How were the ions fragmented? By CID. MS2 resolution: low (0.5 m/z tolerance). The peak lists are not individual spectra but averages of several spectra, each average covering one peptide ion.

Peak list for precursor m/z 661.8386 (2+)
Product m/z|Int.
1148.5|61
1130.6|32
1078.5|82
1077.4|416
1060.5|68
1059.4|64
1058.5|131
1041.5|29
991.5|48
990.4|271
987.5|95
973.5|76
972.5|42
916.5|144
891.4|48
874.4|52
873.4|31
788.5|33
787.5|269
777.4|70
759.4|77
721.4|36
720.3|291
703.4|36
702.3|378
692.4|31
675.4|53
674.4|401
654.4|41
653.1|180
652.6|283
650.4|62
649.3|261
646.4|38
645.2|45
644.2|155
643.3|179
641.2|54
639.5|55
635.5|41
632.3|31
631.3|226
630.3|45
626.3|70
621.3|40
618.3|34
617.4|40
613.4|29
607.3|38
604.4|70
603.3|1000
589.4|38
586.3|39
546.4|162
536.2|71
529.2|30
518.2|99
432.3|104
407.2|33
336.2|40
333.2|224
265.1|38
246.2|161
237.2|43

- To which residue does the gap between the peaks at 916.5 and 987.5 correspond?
  The peaks are 71.0 apart, matching alanine (A) with residue mass 71.0.

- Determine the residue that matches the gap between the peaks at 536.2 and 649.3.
  Taking the difference yields 113.1, in agreement with leucine or isoleucine (L/I), residue mass 113.1.

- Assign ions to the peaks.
  237.2 → a2
246.2 → y2
265.1 → b2
333.2 → y3
336.2 → b3
407.2 → b4
432.3 → y4
518.2 → b5-H2O
536.2 → b5
546.4 → y5
586.3 → y6-NH3
603.3 → y6
604.4 → y6 isotope
621.3 → a6
631.3 → b6-H2O
632.3 → b6-H2O isotope
649.3 → b6
650.4 → b6 isotope
652.6 → parent-H2O++
674.4 → y7
675.4 → y7 isotope
702.3 → b7-H2O
703.4 → b7-H2O isotope
720.3 → b7
721.4 → b7 isotope
759.4 → b8-H2O
777.4 → b8
787.5 → y8
788.5 → y8 isotope
873.4 → b9-H2O
874.4 → b9-NH3
891.4 → b9
916.5 → y9
972.5 → b10-H2O
973.5 → b10-NH3
987.5 → y10
990.4 → b10
991.5 → b10 isotope
1041.5 → y11-NH3
1058.5 → y11
1060.5 → b11-NH3
1077.4 → b11
1078.5 → b11 isotope
1130.6 → b12-H2O
1148.5 → b12

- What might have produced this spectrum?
  TYAAEIAGNVSAR
Estimated confidence: secure

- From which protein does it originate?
  Large ribosomal subunit protein eL32A (rpl3202, P79015), residues 88 to 100.

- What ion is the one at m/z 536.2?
  That's b5 at m/z 536.2, in other words the first 5 residues (TYAAE), charge 1+.